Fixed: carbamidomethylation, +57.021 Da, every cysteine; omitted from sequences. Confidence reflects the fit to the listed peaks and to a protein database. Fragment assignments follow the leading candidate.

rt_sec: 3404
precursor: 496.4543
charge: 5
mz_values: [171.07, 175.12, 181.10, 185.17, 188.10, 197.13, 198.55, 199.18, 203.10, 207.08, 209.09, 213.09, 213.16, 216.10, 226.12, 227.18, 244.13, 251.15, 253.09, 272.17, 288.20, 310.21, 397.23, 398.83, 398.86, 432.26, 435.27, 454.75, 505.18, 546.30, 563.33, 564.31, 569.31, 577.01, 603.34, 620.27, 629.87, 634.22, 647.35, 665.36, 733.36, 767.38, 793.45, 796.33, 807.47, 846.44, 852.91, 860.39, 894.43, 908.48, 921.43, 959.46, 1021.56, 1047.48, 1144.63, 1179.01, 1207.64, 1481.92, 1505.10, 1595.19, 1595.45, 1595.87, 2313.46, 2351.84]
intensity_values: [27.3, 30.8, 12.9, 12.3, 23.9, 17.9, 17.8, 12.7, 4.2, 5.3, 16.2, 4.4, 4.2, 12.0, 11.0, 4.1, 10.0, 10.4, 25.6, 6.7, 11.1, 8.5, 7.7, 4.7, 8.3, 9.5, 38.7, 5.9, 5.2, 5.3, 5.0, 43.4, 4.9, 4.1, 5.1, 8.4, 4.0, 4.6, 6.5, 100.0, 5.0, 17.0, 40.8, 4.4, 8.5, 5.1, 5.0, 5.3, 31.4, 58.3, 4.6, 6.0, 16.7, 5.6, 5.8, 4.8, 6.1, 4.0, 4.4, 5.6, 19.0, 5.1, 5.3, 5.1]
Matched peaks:
y1: 175.12
int. VL-CO: 185.17
a2: 188.10
int. PV: 197.13
int. LL-CO: 199.18
int. VL: 213.16
b2: 216.10
int. LL: 227.18
int. DK: 244.13
int. LH: 251.15
int. HD: 253.09
y2: 288.20
int. PVL: 310.21
y6++: 397.23
y3: 435.27
y7++: 454.75
int. HDHD: 505.18
y4-H2O: 546.30
y4: 564.31
y5-H2O: 647.35
y5: 665.36
y6: 793.45
y7: 908.48
y8: 1021.56
y9: 1207.64
Proposed sequence: NTPVLLHDHDEWLDKTEFLR, 99%
Mods: none; Elemental formula: C112H168N30O34; Share of listed intensity explained: 62%; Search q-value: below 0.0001; Precursor neutral mass: 2477.235 Da

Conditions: The sample comes from Schistosoma mansoni. Proteins were cut into peptides with trypsin.